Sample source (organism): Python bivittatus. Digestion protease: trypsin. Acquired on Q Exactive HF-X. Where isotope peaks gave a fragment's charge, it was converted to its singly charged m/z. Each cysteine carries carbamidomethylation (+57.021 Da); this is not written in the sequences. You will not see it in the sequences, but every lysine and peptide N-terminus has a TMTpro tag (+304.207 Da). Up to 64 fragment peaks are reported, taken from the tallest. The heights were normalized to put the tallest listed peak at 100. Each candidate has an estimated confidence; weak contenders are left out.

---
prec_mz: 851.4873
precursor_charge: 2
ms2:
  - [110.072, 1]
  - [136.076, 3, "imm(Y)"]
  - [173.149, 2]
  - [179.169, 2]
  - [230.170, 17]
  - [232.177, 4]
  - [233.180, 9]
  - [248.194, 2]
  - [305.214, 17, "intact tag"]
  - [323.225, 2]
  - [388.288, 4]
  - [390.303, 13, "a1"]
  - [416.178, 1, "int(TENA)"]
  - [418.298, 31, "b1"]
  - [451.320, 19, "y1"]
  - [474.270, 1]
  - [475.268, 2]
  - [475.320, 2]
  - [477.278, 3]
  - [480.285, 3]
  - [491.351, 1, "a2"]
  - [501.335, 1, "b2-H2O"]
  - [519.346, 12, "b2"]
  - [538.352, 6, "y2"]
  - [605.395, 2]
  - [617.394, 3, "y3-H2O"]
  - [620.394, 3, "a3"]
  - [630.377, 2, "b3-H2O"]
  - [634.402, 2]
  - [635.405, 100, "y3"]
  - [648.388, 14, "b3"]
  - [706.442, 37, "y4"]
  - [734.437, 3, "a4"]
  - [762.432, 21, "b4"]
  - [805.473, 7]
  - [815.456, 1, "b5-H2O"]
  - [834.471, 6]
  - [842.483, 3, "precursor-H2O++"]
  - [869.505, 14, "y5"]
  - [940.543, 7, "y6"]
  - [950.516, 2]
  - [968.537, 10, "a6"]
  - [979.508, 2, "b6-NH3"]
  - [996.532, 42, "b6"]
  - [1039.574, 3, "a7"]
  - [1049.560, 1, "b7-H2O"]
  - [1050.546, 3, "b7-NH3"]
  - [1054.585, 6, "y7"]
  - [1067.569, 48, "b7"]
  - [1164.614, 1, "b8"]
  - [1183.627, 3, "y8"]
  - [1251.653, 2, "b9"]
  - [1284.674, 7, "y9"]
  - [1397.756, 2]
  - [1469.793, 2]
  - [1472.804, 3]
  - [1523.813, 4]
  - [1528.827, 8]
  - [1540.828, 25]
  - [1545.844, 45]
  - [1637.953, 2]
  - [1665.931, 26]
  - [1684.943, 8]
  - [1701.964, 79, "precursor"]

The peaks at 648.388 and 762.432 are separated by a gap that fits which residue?
Difference 114.044, in line with asparagine (N) (residue mass 114.043).

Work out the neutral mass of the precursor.
The neutral mass is 1700.960 Da, from (m/z − 1.00728) × 2.

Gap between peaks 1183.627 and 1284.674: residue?
Observed 101.047, residue mass 101.048, matched to threonine (T).

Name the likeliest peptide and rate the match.
LTENAYAPSK 99%

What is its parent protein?
Deoxyuridine 5'-triphosphate nucleotidohydrolase (DUT, A0A9F5MY61), residues 91 to 100.